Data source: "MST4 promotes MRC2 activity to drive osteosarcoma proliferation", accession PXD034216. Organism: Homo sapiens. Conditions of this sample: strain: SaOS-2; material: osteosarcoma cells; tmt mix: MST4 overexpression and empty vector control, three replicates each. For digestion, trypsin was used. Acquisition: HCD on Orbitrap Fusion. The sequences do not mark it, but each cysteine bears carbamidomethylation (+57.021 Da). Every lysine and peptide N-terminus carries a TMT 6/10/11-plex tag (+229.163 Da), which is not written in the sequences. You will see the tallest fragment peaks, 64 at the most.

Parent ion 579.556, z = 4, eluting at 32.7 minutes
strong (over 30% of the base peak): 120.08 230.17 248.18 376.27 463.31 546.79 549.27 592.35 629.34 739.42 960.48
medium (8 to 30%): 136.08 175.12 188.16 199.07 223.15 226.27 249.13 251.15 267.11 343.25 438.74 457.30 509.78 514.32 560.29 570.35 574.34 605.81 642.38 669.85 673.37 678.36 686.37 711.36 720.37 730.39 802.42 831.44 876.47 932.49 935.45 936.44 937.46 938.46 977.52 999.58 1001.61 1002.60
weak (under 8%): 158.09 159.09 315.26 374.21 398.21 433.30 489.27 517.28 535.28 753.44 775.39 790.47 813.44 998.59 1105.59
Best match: IGGGDTTEHIQTHFESK, about even, 50% / LGGGDTTEHIQTHFESK, about even, 50%
Mass alone cannot separate the I and L versions.
Peak identities, assuming the first: 230.17 cleaved tag; 120.08 imm. F; 463.31 y2; 629.34 b5; 592.35 y3; 739.42 y4; 960.48 b8; 376.27 y1; 549.27 b9 2+; 514.32 b4; 711.36 b12-H2O 2+; 669.85 b11 2+; 730.39 b6; 343.25 b1; 574.34 y3-H2O; 605.81 b10 2+; 223.15 y2-H2O 2+; 831.44 b7; 932.49 a8; 876.47 y5; 251.15 internal HI; 438.74 y5 2+; 977.52 y6; 678.36 y9 2+; 267.11 internal EH; 720.37 b12 2+; 457.30 b3; 315.26 a1; 813.44 b7-H2O; 1105.59 y7